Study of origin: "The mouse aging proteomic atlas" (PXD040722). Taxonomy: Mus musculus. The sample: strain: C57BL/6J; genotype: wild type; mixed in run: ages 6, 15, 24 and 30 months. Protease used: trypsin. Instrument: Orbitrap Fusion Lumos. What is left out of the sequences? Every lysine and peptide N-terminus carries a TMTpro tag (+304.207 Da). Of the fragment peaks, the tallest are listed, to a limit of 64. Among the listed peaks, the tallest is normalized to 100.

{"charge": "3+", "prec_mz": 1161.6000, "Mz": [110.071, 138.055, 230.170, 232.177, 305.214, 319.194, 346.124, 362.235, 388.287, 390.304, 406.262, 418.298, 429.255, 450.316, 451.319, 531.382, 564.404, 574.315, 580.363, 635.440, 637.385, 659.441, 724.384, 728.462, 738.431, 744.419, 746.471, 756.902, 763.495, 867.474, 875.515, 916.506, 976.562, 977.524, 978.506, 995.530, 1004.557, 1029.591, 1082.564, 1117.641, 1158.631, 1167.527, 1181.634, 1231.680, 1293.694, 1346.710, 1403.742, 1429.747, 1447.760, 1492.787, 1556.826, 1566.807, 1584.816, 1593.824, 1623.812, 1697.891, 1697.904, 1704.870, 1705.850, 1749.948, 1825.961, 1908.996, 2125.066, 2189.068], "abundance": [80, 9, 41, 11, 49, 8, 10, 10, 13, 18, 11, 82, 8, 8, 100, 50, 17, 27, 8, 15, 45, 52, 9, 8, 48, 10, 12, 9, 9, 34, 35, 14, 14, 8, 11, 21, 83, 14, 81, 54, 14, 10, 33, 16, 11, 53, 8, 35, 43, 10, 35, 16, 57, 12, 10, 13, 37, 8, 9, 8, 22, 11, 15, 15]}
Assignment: LIQSEEINDTHIQTM[Oxidation]DLVSQETGEK
Confidence: 0.99
Molecular formula: C135[13C]14H246N34[15N]4O54S | Theoretical neutral mass: 3481.7743 Da | Mass error: +1.1 ppm | Source protein: STE20-like serine/threonine-protein kinase (Slk, O54988) | Position in protein: 481-505 | Taxon: Mus musculus | Measured neutral mass: 3481.778 Da | Order taken from the database: T14-D16
Fragment assignments: 110.071 (immonium H), 305.214 (tag ion), 319.194 (y3++), 346.124 (int SEE), 390.304 (a1), 418.298 (b1), 451.319 (y1), 531.382 (b2), 580.363 (y2), 637.385 (y3), 659.441 (b3), 728.462 (b4-H2O), 738.431 (y4), 746.471 (b4), 867.474 (y5), 875.515 (b5), 976.562 (a6), 977.524 (y6-H2O), 978.506 (y6-NH3), 995.530 (y6), 1004.557 (b6), 1082.564 (y7), 1117.641 (b7), 1181.634 (y8), 1231.680 (b8), 1346.710 (b9), 1429.747 (b10-H2O), 1447.760 (b10), 1492.787 (y11-CH4SO), 1556.826 (a11), 1566.807 (b11-H2O), 1584.816 (b11), 1593.824 (y12-CH4SO), 1697.904 (b12), 1825.961 (b13), 1908.996 (b14-H2O), 2125.066 (b16-CH4SO), 2189.068 (b16)